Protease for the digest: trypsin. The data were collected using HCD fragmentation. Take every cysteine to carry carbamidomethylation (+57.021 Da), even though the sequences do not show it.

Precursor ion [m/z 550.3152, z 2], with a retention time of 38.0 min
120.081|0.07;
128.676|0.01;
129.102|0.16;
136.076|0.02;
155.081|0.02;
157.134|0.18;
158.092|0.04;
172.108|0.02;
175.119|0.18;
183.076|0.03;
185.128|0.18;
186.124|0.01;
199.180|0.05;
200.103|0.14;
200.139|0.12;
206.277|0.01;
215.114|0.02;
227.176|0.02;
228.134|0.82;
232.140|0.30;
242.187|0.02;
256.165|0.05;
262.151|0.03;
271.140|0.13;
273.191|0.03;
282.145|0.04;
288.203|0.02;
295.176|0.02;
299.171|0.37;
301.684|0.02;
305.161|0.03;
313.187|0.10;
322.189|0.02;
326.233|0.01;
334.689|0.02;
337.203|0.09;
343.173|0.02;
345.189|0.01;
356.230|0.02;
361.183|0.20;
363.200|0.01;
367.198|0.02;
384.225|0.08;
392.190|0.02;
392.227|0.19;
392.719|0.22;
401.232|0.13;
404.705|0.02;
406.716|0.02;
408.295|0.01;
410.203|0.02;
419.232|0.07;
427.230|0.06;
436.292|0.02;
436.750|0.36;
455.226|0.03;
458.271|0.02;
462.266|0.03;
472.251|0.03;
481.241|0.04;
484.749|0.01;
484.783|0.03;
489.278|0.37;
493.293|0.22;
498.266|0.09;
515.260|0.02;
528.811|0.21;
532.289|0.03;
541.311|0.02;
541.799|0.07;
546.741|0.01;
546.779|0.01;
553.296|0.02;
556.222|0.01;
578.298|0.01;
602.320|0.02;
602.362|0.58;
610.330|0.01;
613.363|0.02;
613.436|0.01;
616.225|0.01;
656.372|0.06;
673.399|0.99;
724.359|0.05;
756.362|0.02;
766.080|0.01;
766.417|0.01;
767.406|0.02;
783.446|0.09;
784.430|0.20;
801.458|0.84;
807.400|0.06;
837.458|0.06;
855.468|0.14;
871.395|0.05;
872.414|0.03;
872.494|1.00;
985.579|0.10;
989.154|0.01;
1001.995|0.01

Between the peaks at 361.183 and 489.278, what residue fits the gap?
Observed difference: 128.095. Matching residue: lysine (K). Residue mass: 128.095.

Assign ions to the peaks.
175.119,y1 +R
232.140,y2 +G
361.183,y3 +E
489.278,y4 +K
602.362,y5 +L
301.684,y5²⁺
673.399,y6 +A
337.203,y6²⁺
801.458,y7 +Q
401.232,y7²⁺
872.494,y8 +A
436.750,y8²⁺
985.579,y9 +L
493.293,y9²⁺
228.134,b2 +[Carbamyl]-AL
299.171,b3 +A
427.230,b4 +Q
498.266,b5 +A
158.092,y1-NH3
215.114,y2-NH3
343.173,y3-H2O
472.251,y4-NH3
656.372,y6-NH3
783.446,y7-H2O
784.430,y7-NH3
392.227,y7-H2O²⁺
392.719,y7-NH3²⁺
855.468,y8-NH3
484.783,y9-NH3²⁺
410.203,b4-NH3
481.241,b5-NH3
200.139,a2
541.311,parent-H2O²⁺
541.799,parent-NH3²⁺
157.134,int. LA-CO
172.108,int. AQ-CO
185.128,int. LA
200.103,int. AQ
242.187,int. LK
271.140,int. AQA
313.187,int. LAQ
384.225,int. LAQA

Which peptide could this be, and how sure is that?
[Carbamyl]-ALAQALKEGR - firm